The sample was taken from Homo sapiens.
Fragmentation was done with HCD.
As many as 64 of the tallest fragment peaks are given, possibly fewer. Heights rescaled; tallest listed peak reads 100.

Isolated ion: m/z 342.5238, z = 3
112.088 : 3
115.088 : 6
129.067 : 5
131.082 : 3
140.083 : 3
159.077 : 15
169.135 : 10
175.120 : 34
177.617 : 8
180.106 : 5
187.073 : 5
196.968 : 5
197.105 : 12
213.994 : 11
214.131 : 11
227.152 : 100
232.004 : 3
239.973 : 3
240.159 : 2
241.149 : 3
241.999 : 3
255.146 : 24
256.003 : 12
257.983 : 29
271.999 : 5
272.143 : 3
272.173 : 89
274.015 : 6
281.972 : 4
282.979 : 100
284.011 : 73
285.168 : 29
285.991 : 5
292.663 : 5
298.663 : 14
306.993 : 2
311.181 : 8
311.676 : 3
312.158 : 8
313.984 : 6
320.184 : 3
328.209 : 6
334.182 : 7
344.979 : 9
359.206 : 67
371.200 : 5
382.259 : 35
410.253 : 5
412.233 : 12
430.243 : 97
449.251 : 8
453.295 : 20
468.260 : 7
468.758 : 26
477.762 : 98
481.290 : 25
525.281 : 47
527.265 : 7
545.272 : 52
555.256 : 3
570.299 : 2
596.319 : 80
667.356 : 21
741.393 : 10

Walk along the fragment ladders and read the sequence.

Neutral precursor mass: 1024.550 Da, from m/z 342.5238 at charge 3+.

The y ladder begins at 19.018 (water plus a proton) and is read from the C-terminus:
y1 175.120: +156.102 = R
y2 272.173: +97.053 = P
y3 359.206: +87.033 = S
y4 430.243: +71.037 = A
y5 545.272: +115.029 = D
y7 741.393: +196.121 = a mass that would fit P + V
Gap from the last y ion to MH+: 284.16 = a mass that would fit Q + R

b ladder as read from the N-terminus, with a proton (1.007) as the base:
b? 129.067: +128.060 = a mass that would fit Q, or A + G
b? 285.168: +156.101 = R
b? 481.290: +196.122 = a mass that would fit P + V
b? 596.319: +115.029 = D
b? 667.356: +71.037 = A
From the end of the b ladder to the whole peptide (MH+, less water): 340.19 = unidentified residues

From these steps alone: <128.060>R<196.122>DASPR.

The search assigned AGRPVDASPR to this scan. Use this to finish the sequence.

AG accounts for the 128.060 gap (calc. 128.059).
PV accounts for the 196.122 gap (calc. 196.121).
The whole peptide comes to 1024.541 Da, against 1024.550 measured.

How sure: 99%
Fragment annotation:
mz,ion
175.120,y1
272.173,y2
359.206,y3
180.106,y3++
430.243,y4
545.272,y5
741.393,y7
371.200,y7++
449.251,y8++
477.762,y9++
129.067,b2
285.168,b3
481.290,b5
241.149,b5++
596.319,b6
298.663,b6++
667.356,b7
334.182,b7++
255.146,y2-NH3
412.233,y4-H2O
527.265,y5-H2O
468.758,y9-H2O++
453.295,a5
131.082,int. AS-CO
159.077,int. AS
187.073,int. DA
214.131,int. GR
312.158,int. PVD
410.253,int. GRPV
468.260,int. RPVD
112.088,R-NH3 immonium